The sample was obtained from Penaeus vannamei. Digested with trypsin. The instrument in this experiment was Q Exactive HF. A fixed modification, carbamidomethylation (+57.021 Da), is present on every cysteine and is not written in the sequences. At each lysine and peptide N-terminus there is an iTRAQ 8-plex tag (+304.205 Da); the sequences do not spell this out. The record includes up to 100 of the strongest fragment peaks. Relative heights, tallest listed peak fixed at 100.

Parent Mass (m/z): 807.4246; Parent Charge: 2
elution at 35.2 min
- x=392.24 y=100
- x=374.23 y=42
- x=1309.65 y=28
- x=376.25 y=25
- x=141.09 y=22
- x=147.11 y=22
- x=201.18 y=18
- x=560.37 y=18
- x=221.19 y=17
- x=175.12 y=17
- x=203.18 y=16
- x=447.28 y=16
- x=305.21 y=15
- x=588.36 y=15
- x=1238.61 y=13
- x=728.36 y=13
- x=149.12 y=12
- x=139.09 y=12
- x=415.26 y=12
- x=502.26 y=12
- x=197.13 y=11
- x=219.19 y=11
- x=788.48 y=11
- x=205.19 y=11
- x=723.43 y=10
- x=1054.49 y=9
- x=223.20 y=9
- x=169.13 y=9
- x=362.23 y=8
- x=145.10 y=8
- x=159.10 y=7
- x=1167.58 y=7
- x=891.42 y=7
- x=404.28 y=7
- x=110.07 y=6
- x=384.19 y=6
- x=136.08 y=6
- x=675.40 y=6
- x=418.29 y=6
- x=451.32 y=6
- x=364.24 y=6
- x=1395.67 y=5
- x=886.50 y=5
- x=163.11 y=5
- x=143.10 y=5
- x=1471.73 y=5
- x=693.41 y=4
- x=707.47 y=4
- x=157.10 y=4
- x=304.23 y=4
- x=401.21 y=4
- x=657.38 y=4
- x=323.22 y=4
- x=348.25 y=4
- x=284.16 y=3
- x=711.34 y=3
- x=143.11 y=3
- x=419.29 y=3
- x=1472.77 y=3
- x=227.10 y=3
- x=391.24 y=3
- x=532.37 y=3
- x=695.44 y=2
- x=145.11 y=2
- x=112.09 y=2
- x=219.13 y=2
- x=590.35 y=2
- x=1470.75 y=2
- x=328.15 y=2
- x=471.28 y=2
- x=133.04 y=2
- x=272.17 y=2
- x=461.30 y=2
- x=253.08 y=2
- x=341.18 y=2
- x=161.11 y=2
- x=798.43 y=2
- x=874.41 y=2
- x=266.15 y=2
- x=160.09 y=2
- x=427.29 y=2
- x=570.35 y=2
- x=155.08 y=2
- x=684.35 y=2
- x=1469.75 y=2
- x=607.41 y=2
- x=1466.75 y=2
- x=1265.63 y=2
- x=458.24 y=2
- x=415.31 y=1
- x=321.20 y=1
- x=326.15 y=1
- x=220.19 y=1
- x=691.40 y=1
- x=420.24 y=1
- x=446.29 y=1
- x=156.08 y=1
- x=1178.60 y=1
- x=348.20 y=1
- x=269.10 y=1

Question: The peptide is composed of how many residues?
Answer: A total of 11 residues.

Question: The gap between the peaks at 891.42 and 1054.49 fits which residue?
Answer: Difference 163.07, in line with tyrosine (Y) (residue mass 163.06).

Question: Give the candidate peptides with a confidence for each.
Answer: AALYYPETPER
Estimated probability: 0.99

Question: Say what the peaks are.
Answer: 112.09 immonium R-NH3; 136.08 immonium Y; 175.12 y1+; 328.15 internal PET; 348.25 a1+; 376.25 b1+; 384.19 y3-NH3+; 401.21 y3+; 419.29 a2+; 447.28 b2+; 502.26 y4+; 532.37 a3+; 560.37 b3+; 695.44 a4+; 711.34 y6-NH3+; 723.43 b4+; 728.36 y6+; 798.43 prec-H2O++; 874.41 y7-NH3+; 886.50 b5+; 891.42 y7+; 1054.49 y8+; 1167.58 y9+; 1238.61 y10+